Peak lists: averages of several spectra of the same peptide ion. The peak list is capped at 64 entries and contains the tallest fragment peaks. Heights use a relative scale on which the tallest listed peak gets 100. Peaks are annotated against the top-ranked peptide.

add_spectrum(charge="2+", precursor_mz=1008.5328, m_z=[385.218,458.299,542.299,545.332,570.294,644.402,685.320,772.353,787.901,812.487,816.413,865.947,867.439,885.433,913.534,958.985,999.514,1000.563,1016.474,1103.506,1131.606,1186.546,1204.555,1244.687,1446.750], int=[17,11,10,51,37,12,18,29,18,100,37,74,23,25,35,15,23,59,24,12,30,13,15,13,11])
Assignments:
  812.487 y8
  865.947 y17(2+)
  1000.563 y10
  545.332 y5
  816.413 y16(2+)
  570.294 b5
  913.534 y9
  1131.606 y11
  772.353 b7
  885.433 b8
  1016.474 b9
  999.514 prec-H2O(2+)
  685.320 b6
  787.901 y15(2+)
  385.218 b3
  958.985 y18(2+)
  1204.555 b11
  1186.546 b11-H2O
  1244.687 y12
  644.402 y6
  1103.506 b10
  1446.750 y14
  458.299 y4
  542.299 a5
Candidate: VWVGQN[+0.9840]SLMSTPAVSAVIR
Confidence: very high
PTMs: deamidation on N6
Formula: C89H146N24O27S
Share of listed intensity explained: 97%

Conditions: Taxon: Zea mays. Acquired with CID fragmentation.